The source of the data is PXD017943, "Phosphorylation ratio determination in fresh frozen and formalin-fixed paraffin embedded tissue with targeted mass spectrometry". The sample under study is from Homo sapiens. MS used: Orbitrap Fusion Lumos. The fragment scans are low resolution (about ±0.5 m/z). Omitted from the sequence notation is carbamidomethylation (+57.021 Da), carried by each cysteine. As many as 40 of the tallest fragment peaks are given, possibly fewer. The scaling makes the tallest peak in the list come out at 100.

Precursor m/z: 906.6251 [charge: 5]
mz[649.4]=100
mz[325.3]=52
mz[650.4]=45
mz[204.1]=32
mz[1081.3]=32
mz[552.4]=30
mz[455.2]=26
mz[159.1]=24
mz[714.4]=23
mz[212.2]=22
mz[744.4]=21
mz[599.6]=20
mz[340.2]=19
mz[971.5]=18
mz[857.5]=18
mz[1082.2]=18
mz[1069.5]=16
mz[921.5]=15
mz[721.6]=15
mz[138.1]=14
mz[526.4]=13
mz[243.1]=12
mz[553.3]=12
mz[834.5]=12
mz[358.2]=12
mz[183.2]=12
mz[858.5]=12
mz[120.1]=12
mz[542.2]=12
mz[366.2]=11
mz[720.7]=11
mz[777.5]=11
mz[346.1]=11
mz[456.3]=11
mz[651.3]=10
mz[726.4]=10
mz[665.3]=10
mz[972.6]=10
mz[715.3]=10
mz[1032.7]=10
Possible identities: none found